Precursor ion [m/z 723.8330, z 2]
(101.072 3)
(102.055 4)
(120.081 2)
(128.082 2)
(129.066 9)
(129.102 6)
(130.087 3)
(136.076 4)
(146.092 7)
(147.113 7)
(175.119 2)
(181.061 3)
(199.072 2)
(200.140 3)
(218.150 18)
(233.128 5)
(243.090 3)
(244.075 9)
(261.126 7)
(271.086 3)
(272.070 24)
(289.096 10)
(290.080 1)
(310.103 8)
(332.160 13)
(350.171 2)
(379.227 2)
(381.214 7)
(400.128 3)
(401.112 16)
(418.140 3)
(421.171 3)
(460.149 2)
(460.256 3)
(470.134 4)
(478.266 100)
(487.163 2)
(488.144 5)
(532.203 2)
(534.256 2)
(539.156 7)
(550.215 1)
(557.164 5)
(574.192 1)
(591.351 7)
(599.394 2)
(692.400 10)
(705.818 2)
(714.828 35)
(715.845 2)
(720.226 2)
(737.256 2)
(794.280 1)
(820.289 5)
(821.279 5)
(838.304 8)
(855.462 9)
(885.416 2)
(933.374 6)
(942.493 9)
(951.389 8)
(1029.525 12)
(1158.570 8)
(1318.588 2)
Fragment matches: 147.113 y_1; 218.150 y_2; 381.214 y_3; 478.266 y_4; 591.351 y_5; 692.400 y_6; 855.462 y_7; 942.493 y_8; 1029.525 y_9; 1158.570 y_10; 1318.588 y_11; 289.096 b_2; 418.140 b_3; 129.102 y_1-H2O; 130.087 y_1-NH3; 200.140 y_2-H2O; 460.256 y_4-H2O; 271.086 b_2-H2O; 272.070 b_2-NH3; 400.128 b_3-H2O; 401.112 b_3-NH3; 487.163 b_4-H2O; 488.144 b_4-NH3; 574.192 b_5-H2O; 737.256 b_6-H2O; 838.304 b_7-H2O; 951.389 b_8-H2O; 101.072 a_1; 714.828 p-H2O²⁺; 233.128 internal-PY-CO; 261.126 internal-PY; 290.080 internal-C[+57.0215]E; 332.160 internal-PYA; 102.055 E immonium; 136.076 Y immonium
Leading candidate: QC[+57.0215]ESSYTIPYAK
Confidence: firm
PTMs: carbamidomethylation on C2 | Molecular formula: C63H95N15O22S | Error: +1.2 ppm | Share of listed intensity explained: 78% | Bonds covered: 11 of 11 | Stretches of unproven order: none

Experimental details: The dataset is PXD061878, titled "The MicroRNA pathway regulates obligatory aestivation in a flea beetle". The material is from Psylliodes chrysocephalus. Recorded for this sample: material: whole body, adult females (pool of 4). Proteolysis: trypsin. The measurements used Q Exactive as the mass spectrometer and HCD for fragmentation.